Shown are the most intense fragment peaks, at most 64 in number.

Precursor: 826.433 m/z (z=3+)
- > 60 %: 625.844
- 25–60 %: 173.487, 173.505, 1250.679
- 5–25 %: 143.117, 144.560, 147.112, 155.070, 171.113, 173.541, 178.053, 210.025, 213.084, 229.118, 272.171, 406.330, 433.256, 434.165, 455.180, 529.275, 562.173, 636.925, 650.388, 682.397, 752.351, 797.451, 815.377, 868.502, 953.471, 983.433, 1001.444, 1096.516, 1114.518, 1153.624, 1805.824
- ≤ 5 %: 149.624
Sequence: GIETGAEDIDILPN(+0.98)GLAFFSVGLK, 0.85
Modified residues: deamidation on N14
Share of listed intensity explained: 53%
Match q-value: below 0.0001
From protein: Serum paraoxonase/arylesterase 2 (Pon2, Q62086)
Organism: Mus musculus
Order taken from the database: G1-I2, E3-D10, N14-L16, F19-L23
Fragment matches: 143.117 is a2, 147.112 is y1, 171.113 is b2, 229.118 is int DI, 625.844 is y12^2, 650.388 is y6, 797.451 is y7, 868.502 is y8, 983.433 is b10-H2O, 1001.444 is b10, 1096.516 is b11-H2O, 1114.518 is b11, 1153.624 is y11, 1250.679 is y12

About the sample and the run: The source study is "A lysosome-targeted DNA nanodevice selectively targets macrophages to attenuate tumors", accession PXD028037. Derived from Mus musculus. The study asks why tumor-associated macrophages cross-present antigens poorly, linking this to hyperactive lysosomal cysteine protease activity, and tests a lysosome-targeted DNA nanodevice (E64-DNA) that inhibits these proteases in mouse tumor models. Proteomics compared whole-cell lysates of M1 and M2 bone marrow-derived macrophages and sorted M1-like and M2-like tumor-associated macrophages. enzyme=trypsin. Note that the data were acquired on Orbitrap Fusion Lumos with HCD fragmentation.